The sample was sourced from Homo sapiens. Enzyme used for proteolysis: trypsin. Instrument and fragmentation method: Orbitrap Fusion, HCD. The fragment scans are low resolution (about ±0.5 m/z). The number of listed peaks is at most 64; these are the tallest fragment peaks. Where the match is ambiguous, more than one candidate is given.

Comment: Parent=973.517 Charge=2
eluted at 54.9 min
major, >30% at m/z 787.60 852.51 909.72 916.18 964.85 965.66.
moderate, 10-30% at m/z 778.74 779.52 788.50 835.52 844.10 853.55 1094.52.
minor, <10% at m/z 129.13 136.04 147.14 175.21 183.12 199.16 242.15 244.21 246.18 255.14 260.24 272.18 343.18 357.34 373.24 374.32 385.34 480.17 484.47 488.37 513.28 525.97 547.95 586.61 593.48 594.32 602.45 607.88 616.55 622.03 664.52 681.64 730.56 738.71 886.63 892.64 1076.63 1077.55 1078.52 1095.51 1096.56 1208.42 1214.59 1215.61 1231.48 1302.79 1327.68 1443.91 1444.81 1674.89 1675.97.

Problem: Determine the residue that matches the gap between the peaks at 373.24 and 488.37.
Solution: The two peaks differ by 115.13; this matches aspartate (D), residue mass 115.03.

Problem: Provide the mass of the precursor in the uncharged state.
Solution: The m/z less the proton mass (1.00728), all multiplied by 2, is 1945.019 Da.

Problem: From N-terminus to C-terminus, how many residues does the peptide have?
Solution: Length: 15 residues.

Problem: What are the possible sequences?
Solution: DRLQYFRDHINDIIK (firm)

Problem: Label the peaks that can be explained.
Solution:
- y1 +K, 147.14
- y2 +I, 260.24
- y3 +I, 373.24
- y4 +D, 488.37
- y5 +N, 602.45
- y7 +HI, 852.51
- y14 2+, 916.18
- b2 +DR, 272.18
- b3 +L, 385.34
- b4 +Q, 513.28
- b8, 1094.52
- b8 2+, 547.95
- b12 2+, 787.60
- b13 2+ +I, 844.10
- y1-H2O, 129.13
- y7-NH3, 835.52
- b2-NH3, 255.14
- b8-H2O, 1076.63
- b8-NH3, 1077.55
- b9-NH3, 1214.59
- b10-NH3, 1327.68
- a2, 244.21
- b12-H2O 2+ or b12-NH3 2+, 778.74
- precursor-H2O 2+, 964.85
- y7 M+1, 853.55
- b8-NH3 M+1, 1078.52
- b8 M+1, 1095.51
- b9-NH3 M+1, 1215.61

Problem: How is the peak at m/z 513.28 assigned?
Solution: It is b4 at m/z 513.28: the first 4 residues (DRLQ), charge 1+.

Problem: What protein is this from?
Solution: Ras GTPase-activating-like protein IQGAP1 (IQGAP1, P46940), residues 827 to 841.

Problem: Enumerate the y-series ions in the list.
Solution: y1, y2, y3, y4, y5, y7 and y14.

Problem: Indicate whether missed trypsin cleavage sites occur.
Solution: Yes, 2; the enzyme did not cut after R2 and R7.